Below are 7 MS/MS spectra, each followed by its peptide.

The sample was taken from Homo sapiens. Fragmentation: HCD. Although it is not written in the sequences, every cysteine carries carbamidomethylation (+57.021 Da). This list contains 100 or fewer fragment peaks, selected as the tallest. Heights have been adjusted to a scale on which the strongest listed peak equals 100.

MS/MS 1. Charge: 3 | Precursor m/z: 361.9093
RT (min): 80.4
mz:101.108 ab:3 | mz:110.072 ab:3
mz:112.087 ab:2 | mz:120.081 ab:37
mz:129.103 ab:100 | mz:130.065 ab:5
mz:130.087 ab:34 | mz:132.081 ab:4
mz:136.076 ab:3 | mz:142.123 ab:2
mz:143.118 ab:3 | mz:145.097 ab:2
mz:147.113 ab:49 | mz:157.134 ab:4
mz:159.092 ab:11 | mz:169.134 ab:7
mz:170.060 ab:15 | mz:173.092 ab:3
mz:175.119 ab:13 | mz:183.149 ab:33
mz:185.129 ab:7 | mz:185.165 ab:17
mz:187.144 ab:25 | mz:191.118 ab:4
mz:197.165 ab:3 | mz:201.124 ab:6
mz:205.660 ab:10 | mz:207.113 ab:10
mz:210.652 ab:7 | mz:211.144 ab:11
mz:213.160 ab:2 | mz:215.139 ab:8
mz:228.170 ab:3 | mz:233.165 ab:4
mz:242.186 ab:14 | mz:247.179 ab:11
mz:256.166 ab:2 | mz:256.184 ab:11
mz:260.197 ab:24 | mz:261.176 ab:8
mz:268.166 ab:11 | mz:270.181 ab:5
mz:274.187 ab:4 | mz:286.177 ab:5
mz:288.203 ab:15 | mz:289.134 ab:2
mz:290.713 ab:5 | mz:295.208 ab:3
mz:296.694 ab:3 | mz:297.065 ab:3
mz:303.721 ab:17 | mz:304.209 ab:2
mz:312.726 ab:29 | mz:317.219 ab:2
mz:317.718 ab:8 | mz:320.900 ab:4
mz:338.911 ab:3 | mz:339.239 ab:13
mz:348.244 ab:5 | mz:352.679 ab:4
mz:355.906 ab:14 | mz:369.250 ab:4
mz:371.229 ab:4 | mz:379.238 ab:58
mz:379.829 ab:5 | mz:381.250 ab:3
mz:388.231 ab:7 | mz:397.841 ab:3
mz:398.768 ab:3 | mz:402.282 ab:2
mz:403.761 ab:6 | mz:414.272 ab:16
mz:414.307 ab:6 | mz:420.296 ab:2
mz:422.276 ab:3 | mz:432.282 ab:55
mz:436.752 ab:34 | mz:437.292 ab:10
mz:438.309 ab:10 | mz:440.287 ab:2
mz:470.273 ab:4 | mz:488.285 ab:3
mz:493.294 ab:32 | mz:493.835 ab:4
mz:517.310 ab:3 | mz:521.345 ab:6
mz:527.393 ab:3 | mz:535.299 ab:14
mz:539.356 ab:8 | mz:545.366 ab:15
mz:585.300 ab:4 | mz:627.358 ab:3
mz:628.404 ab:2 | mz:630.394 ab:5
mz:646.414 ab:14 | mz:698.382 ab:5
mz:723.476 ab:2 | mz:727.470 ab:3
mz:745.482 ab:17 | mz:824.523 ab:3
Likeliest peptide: PIKVTLATLK
ID confidence: secure
Other candidates: none in contention
Calculated monoisotopic mass: 1082.7063 Da
Species: Homo sapiens
Identified fragments:
* 147.113 = y1+ +K
* 260.197 = y2+ +L
* 432.282 = y4+ +AT
* 545.366 = y5+ +L
* 646.414 = y6+ +T
* 745.482 = y7+ +V
* 437.292 = y8++ +K
* 493.835 = y9++ +I
* 211.144 = b2+ +PI
* 339.239 = b3+ +K
* 438.309 = b4+ +V
* 539.356 = b5+ +T
* 270.181 = b5++
* 723.476 = b7+ +LA
* 824.523 = b8+ +T
* 129.103 = y1-H2O+
* 130.087 = y1-NH3+
* 242.186 = y2-H2O+
* 414.272 = y4-H2O+
* 628.404 = y6-H2O+
* 727.470 = y7-H2O+
* 420.296 = b4-H2O+
* 210.652 = b4-H2O++
* 521.345 = b5-H2O+
* 261.176 = b5-H2O++
* 317.718 = b6-H2O++
* 403.761 = b8-H2O++
* 183.149 = a2+
* 355.906 = precursor-H2O+++
* 268.166 = internal TLA-H2O
* 286.177 = internal TLA
* 101.108 = K immonium

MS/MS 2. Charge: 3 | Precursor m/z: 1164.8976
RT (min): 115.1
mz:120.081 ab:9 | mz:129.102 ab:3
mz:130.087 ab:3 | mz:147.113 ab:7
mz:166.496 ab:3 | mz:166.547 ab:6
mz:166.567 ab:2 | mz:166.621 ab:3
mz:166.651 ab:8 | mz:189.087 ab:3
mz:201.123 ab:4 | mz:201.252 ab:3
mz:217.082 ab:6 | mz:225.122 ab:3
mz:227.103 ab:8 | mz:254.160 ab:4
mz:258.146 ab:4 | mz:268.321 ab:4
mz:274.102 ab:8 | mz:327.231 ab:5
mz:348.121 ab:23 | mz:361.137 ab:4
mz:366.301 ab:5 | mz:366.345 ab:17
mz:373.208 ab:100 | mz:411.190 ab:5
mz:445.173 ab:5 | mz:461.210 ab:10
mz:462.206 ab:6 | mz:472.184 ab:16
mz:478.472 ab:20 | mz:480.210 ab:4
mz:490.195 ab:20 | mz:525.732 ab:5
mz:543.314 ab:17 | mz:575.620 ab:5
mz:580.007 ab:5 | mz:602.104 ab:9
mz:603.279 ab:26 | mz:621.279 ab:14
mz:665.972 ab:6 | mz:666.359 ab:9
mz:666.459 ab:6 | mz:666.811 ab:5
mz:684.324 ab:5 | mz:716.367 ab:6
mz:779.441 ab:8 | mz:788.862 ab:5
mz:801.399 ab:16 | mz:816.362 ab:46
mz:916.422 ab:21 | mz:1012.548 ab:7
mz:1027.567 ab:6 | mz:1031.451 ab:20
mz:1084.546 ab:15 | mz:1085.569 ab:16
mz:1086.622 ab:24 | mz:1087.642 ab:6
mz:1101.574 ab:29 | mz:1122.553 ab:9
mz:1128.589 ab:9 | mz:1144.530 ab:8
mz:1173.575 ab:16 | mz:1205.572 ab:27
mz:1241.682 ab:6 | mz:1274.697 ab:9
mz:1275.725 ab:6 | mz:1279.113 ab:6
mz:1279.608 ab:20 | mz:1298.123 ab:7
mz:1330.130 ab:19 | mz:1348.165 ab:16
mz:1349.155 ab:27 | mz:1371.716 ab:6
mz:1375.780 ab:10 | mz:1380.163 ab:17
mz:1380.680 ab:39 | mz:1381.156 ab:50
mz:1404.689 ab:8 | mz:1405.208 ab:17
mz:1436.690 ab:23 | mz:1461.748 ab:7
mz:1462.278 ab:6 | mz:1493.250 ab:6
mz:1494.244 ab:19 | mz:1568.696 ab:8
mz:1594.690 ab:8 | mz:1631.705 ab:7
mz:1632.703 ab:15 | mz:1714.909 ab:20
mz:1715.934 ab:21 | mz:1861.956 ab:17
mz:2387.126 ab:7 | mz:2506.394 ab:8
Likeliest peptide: SEGSFLLTTFPRPVTVEPM(ox)DQLDDEEGLPEK
ID confidence: secure
Other candidates: none in contention
Calculated monoisotopic mass: 3491.6654 Da
Species: Homo sapiens
Identified fragments:
* 147.113 = y1+ +K
* 373.208 = y3+ +PE
* 543.314 = y5+ +GL
* 801.399 = y7+ +EE
* 916.422 = y8+ +D
* 1031.451 = y9+ +D
* 1144.530 = y10+ +L
* 1631.705 = y14+
* 816.362 = y14++
* 1205.572 = y21++
* 1279.113 = y22++ +F
* 1380.163 = y24++ +TT
* 1436.690 = y25++ +L
* 1493.250 = y26++ +L
* 217.082 = b2+ +SE
* 274.102 = b3+ +G
* 361.137 = b4+ +S
* 621.279 = b6+ +FL
* 1861.956 = b17+
* 129.102 = y1-H2O+
* 130.087 = y1-NH3+
* 258.146 = y2-H2O+
* 1173.575 = y21-CH4SO++
* 1348.165 = y24-CH4SO++
* 490.195 = b5-H2O+
* 603.279 = b6-H2O+
* 716.367 = b7-H2O+
* 1714.909 = b16-H2O+
* 1715.934 = b16-NH3+
* 189.087 = a2+
* 201.123 = internal VT
* 227.103 = internal EP
* 254.160 = internal PR
* 120.081 = F immonium

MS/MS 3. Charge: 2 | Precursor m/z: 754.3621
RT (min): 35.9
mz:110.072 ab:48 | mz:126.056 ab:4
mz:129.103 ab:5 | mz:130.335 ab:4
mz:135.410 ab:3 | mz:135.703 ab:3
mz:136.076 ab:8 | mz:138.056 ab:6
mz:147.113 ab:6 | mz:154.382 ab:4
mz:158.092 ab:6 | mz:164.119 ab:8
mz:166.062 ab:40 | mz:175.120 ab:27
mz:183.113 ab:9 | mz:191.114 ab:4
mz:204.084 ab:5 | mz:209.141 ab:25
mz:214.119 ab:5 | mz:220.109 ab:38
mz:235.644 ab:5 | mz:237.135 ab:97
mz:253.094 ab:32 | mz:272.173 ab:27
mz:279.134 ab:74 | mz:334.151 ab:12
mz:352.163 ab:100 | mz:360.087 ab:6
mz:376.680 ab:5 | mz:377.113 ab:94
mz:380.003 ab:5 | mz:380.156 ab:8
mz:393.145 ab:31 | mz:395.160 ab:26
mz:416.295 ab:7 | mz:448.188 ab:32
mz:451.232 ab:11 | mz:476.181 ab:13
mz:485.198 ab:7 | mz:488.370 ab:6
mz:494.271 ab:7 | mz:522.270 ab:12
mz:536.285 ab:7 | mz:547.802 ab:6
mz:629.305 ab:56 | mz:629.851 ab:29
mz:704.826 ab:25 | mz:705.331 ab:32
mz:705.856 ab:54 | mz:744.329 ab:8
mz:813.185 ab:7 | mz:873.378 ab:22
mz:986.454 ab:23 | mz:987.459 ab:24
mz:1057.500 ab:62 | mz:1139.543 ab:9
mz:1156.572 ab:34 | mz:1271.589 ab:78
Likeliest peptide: VHDVALEDAGYYR
ID confidence: secure
Other candidates: none in contention
Calculated monoisotopic mass: 1506.7103 Da
Species: Homo sapiens
Identified fragments:
* 175.120 = y1+ +R
* 629.305 = y5+
* 744.329 = y6+ +D
* 873.378 = y7+ +E
* 986.454 = y8+ +L
* 1057.500 = y9+ +A
* 1156.572 = y10+ +V
* 1271.589 = y11+ +D
* 704.826 = y12++ +H
* 237.135 = b2+ +VH
* 352.163 = b3+ +D
* 451.232 = b4+ +V
* 522.270 = b5+ +A
* 158.092 = y1-NH3+
* 1139.543 = y10-NH3+
* 334.151 = b3-H2O+
* 209.141 = a2+
* 494.271 = a5+
* 253.094 = internal HD
* 110.072 = H immonium
* 136.076 = Y immonium
* 705.331 = y12++ isotope
* 987.459 = y8+ isotope

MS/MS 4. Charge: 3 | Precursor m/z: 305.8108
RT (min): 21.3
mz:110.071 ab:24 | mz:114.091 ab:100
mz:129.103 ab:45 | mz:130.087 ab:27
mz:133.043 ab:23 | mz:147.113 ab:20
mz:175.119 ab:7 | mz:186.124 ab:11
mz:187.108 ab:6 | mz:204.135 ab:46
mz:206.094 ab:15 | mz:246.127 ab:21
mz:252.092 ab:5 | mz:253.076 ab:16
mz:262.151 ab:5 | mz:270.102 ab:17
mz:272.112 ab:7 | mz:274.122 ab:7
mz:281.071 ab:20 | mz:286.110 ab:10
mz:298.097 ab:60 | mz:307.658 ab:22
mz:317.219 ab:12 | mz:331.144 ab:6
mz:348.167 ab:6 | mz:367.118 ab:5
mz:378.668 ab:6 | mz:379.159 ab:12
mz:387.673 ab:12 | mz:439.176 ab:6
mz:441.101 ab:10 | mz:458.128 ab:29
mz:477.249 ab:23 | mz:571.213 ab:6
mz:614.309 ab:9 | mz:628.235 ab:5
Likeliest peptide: (ac)-VCHCLGK
ID confidence: secure
Other candidates: none in contention
Calculated monoisotopic mass: 914.4102 Da
Identified fragments:
* 147.113 = y1+ +K
* 204.135 = y2+ +G
* 317.219 = y3+ +L
* 477.249 = y4+ +C
* 614.309 = y5+ +H
* 307.658 = y5++
* 387.673 = y6++ +C
* 439.176 = b3+ +(ac)-VCH
* 129.103 = y1-H2O+
* 130.087 = y1-NH3+
* 186.124 = y2-H2O+
* 187.108 = y2-NH3+
* 379.159 = y6-NH3++
* 114.091 = a1+
* 274.122 = a2+
* 270.102 = internal CH-CO
* 298.097 = internal CH
* 331.144 = internal CLG
* 458.128 = internal CHC
* 571.213 = internal CHCL
* 110.071 = H immonium
* 133.043 = C(cam) immonium

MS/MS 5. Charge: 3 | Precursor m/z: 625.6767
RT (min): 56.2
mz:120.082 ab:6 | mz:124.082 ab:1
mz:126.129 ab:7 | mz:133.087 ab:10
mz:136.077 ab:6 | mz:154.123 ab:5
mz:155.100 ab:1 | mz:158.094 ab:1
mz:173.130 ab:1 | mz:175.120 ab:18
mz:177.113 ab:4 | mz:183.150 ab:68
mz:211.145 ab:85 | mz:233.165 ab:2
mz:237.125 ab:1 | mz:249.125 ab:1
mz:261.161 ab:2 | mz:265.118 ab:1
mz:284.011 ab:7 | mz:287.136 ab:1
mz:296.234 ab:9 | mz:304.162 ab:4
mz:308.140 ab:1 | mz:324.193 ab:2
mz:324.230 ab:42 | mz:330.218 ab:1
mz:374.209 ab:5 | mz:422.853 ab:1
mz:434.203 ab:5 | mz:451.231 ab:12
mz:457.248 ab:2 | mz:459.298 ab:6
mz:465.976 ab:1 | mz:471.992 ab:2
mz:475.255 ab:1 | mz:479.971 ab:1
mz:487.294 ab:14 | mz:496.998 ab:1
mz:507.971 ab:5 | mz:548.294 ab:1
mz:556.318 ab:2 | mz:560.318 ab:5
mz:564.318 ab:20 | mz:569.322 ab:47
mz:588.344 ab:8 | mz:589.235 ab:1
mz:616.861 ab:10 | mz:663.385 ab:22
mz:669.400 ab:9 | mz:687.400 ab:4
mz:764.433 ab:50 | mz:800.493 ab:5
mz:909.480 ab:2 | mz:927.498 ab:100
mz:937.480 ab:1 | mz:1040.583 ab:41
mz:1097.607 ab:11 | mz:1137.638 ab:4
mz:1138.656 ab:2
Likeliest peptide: (ac)-YTTTRLGIYTVLFER
ID confidence: secure
Other candidates: none in contention
Calculated monoisotopic mass: 1873.9938 Da
Species: Homo sapiens
Identified fragments:
* 175.120 = y1+ +R
* 304.162 = y2+ +E
* 451.231 = y3+ +F
* 564.318 = y4+ +L
* 663.385 = y5+ +V
* 764.433 = y6+ +T
* 927.498 = y7+ +Y
* 1040.583 = y8+ +I
* 1097.607 = y9+ +G
* 158.094 = y1-NH3+
* 287.136 = y2-NH3+
* 434.203 = y3-NH3+
* 374.209 = y6-NH3++
* 909.480 = y7-H2O+
* 233.165 = internal LF-CO
* 237.125 = internal YT-CO
* 261.161 = internal LF
* 265.118 = internal YT
* 120.082 = F immonium
* 136.077 = Y immonium

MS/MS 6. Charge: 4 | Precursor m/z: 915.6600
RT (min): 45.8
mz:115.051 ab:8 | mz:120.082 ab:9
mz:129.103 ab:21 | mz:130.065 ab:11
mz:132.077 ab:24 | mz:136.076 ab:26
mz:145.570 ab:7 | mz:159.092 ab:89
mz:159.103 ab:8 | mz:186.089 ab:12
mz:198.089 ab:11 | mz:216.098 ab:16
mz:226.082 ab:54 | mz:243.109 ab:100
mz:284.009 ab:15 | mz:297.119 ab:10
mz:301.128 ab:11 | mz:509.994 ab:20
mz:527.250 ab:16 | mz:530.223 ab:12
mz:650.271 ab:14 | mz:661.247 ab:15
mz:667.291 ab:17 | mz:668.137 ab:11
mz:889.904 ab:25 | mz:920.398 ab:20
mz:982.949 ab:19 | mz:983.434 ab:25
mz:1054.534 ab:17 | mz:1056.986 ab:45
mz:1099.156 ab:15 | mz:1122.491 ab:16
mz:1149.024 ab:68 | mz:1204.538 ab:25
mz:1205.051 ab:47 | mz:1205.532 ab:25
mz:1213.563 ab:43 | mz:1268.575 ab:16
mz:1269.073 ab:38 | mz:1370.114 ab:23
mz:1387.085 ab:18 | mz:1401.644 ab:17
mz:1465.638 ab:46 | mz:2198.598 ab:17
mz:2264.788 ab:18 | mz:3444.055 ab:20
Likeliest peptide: NQSQGYNQWQQGQFWGQKPWSQHYHQGYY picked at isotope +1
ID confidence: probable
Other candidates: none in contention
Calculated monoisotopic mass: 3657.5987 Da
Species: Homo sapiens
Identified fragments:
* 530.223 = y4+
* 667.291 = y5+ +H
* 1465.638 = y11+
* 889.904 = y14++ +GQK
* 982.949 = y15++ +W
* 1149.024 = y18++ +GQF
* 1370.114 = y21++ +WQQ
* 243.109 = b2+ +NQ
* 920.398 = b8+
* 1204.538 = y19-NH3++
* 1268.575 = y20-NH3++
* 226.082 = b2-NH3+
* 661.247 = b6-NH3+
* 186.089 = internal QG
* 198.089 = internal QS-H2O
* 216.098 = internal QS
* 120.082 = F immonium
* 136.076 = Y immonium
* 159.092 = W immonium
* 1269.073 = y20-NH3++ isotope

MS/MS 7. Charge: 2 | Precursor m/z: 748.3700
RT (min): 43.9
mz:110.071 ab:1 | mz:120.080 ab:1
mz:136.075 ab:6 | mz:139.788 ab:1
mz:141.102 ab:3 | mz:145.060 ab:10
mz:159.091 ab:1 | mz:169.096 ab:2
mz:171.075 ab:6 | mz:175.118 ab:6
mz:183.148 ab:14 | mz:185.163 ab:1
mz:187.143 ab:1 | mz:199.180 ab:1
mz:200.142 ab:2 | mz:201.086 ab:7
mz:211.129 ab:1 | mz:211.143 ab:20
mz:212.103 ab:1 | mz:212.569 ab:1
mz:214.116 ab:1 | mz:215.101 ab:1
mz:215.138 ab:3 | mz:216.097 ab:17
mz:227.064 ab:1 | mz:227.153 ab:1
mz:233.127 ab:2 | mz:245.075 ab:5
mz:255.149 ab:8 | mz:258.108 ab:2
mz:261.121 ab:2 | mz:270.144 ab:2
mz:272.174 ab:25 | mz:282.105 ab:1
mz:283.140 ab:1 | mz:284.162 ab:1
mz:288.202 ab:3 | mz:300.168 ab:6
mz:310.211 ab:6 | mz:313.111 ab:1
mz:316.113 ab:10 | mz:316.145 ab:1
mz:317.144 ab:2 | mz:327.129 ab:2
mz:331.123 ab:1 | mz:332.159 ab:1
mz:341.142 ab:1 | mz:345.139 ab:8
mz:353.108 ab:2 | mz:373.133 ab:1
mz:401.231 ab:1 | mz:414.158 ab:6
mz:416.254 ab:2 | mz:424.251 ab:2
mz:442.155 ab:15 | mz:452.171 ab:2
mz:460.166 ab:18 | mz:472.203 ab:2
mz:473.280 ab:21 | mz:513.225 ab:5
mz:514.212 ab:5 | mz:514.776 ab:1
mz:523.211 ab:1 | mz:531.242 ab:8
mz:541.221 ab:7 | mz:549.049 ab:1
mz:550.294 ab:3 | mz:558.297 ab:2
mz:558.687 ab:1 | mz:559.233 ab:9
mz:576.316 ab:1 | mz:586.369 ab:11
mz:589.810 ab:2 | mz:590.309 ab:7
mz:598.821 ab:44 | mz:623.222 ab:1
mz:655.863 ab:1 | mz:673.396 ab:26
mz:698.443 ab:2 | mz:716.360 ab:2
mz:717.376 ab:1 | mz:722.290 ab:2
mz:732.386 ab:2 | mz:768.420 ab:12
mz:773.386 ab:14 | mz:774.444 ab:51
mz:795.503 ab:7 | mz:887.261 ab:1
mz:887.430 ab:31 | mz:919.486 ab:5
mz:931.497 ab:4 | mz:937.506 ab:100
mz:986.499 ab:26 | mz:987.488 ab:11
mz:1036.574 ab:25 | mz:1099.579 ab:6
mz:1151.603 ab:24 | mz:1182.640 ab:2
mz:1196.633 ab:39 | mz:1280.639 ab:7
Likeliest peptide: SGAEDVYTSLGQLR
ID confidence: secure
Other candidates: none in contention
Calculated monoisotopic mass: 1494.7314 Da
Species: Homo sapiens
Identified fragments:
* 175.118 = y1+ +R
* 288.202 = y2+ +L
* 473.280 = y4+ +GQ
* 586.369 = y5+ +L
* 673.396 = y6+ +S
* 774.444 = y7+ +T
* 937.506 = y8+ +Y
* 1036.574 = y9+ +V
* 1151.603 = y10+ +D
* 1280.639 = y11+ +E
* 145.060 = b2+ +SG
* 216.097 = b3+ +A
* 345.139 = b4+ +E
* 460.166 = b5+ +D
* 559.233 = b6+ +V
* 722.290 = b7+ +Y
* 327.129 = b4-H2O+
* 442.155 = b5-H2O+
* 541.221 = b6-H2O+
* 317.144 = a4+
* 531.242 = a6+
* 201.086 = internal AE
* 215.101 = internal DV
* 227.064 = internal ED-H2O
* 245.075 = internal ED
* 258.108 = internal GAE
* 316.113 = internal AED
* 373.133 = internal GAED
* 136.075 = Y immonium